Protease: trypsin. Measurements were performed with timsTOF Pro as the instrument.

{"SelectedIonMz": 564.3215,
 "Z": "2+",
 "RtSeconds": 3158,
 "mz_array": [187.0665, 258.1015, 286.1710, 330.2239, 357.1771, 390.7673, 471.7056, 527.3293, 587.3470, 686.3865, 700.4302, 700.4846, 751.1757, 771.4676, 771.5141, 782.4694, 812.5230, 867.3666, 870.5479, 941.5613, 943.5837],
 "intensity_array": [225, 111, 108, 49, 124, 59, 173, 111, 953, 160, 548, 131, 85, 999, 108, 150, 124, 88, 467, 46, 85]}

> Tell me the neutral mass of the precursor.
First m/z − 1.00728, then × 2: 1126.628 Da.

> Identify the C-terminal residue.
Arginine, i.e. R.

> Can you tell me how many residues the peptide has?
11 amino acid residues.

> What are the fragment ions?
y5 (587.35), y6 (700.43), y7 (771.47), y8 (870.55), y9 (941.56), b2 (187.07), b4 (357.18)

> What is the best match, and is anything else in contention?
DAAVALADLLR (prob. 99%)

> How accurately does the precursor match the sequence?
Theoretical m/z = 564.3246, thus error = -5.5 ppm.